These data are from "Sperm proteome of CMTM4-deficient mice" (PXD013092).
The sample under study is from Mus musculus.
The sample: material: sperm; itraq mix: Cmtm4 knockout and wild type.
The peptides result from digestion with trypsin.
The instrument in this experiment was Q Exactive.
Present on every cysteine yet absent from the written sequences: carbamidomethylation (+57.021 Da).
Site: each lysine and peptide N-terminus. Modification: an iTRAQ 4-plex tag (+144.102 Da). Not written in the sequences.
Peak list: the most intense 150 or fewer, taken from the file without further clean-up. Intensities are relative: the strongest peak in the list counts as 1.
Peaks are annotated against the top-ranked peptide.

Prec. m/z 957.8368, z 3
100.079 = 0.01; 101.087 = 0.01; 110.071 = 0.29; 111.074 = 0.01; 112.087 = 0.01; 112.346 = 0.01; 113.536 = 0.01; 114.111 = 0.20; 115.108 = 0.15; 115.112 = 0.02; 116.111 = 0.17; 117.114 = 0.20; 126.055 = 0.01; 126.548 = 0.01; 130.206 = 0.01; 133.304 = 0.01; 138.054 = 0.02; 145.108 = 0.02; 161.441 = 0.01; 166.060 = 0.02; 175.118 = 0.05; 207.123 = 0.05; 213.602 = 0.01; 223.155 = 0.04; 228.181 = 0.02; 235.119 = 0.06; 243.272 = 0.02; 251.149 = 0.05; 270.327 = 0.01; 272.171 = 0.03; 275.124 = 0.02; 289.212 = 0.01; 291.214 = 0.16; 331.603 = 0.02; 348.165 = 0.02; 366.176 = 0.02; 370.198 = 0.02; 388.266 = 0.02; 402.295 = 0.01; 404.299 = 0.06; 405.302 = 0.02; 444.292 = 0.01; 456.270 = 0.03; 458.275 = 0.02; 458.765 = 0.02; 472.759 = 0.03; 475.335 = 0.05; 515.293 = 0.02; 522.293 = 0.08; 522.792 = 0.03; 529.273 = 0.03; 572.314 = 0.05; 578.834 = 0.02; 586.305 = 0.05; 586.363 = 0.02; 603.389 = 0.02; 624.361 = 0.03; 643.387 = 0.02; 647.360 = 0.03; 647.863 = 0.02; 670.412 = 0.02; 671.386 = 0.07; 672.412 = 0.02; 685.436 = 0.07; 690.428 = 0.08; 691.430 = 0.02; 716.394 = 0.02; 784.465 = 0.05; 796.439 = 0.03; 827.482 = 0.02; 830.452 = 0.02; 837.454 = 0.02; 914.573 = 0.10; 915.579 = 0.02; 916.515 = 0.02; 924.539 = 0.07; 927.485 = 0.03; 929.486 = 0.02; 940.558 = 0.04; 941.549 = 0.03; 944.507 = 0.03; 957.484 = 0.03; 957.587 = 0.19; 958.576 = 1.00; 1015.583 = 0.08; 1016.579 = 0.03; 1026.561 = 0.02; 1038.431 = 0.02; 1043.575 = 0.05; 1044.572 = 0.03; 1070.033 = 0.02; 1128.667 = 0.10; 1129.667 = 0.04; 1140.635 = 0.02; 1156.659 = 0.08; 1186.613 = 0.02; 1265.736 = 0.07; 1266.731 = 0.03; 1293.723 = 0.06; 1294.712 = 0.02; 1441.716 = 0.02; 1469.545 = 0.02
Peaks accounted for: 110.07 immonium H | 111.07 immonium H iso1 | 112.09 immonium R-NH3 | 114.11 reporter ion | 115.11 reporter ion | 115.11 reporter ion | 116.11 reporter ion | 117.11 reporter ion | 145.11 intact tag | 207.12 PH-CO internal | 223.16 IH-CO internal | 235.12 PH internal | 251.15 IH internal | 275.12 HH internal | 291.21 y1 | 366.18 HLD internal | 404.30 y2 | 405.30 y2 iso1 | 472.76 b7²⁺ | 475.34 y3 | 522.29 b8²⁺ | 522.79 b8²⁺ iso1 | 578.83 b9²⁺ | 586.31 b4-NH3 | 586.36 y4-NH3 | 603.39 y4 | 647.36 b10²⁺ | 647.86 b10²⁺ iso1 | 672.41 y5-H2O | 690.43 y5 | 691.43 y5 iso1 | 796.44 b6-NH3 | 827.48 y6 | 916.52 a7 | 924.54 y7 | 927.49 b7-NH3 | 944.51 b7 | 1015.58 a8 | 1016.58 a8 iso1 | 1026.56 b8-NH3 | 1043.58 b8 | 1044.57 b8 iso1 | 1128.67 a9 | 1129.67 a9 iso1 | 1156.66 b9 | 1293.72 b10 | 1441.72 y11
Matches: {"TSNRPLMVIHHLDECPHSQALK": "very high, 99%"}
Mods: only the fixed ones
Chemical formula: C118[13C]6H203N37[15N]2O35S2
Theoretical neutral mass: 2870.4887 Da
Share of listed intensity explained: 52%
Bond coverage: 12 of 21
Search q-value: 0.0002
Organism: Mus musculus
Precursor neutral mass: 2870.489 Da